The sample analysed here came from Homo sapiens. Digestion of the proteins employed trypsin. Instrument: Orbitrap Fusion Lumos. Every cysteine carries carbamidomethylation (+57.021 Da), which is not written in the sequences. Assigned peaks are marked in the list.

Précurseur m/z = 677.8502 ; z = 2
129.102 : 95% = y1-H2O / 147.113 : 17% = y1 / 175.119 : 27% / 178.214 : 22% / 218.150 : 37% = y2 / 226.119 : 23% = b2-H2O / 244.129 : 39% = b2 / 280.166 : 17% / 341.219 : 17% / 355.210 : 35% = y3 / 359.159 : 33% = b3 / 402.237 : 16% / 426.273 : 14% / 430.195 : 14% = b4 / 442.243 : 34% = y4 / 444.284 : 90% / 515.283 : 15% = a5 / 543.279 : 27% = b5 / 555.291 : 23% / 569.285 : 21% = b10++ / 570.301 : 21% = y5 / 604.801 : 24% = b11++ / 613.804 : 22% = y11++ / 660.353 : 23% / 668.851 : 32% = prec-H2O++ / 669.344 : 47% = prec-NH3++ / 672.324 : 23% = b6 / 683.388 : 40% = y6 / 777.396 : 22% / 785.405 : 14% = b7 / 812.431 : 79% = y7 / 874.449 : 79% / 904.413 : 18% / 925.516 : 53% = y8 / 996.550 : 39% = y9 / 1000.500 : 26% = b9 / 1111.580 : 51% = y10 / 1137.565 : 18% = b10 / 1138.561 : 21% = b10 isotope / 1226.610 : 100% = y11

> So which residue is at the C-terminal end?
Residue: lysine (K).

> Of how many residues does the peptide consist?
The peptide has 12 residues.

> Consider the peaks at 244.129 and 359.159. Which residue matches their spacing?
The residue mass of aspartate (D) is 115.027, which matches the gap of 115.030.

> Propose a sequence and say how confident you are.
1) KDDALELQSHAK (0.99)

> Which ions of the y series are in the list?
y1, y2, y3, y4, y5, y6, y7, y8, y9, y10 and y11.

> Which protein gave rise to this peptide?
A-kinase anchor protein 12 (AKAP12, Q02952), residues 1316 to 1327.

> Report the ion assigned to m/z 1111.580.
The m/z 1111.580 peak is y10, meaning the last 10 residues (DALELQSHAK), charge 1+.

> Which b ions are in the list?
b2, b3, b4, b5, b6, b7, b9, b10 and b11.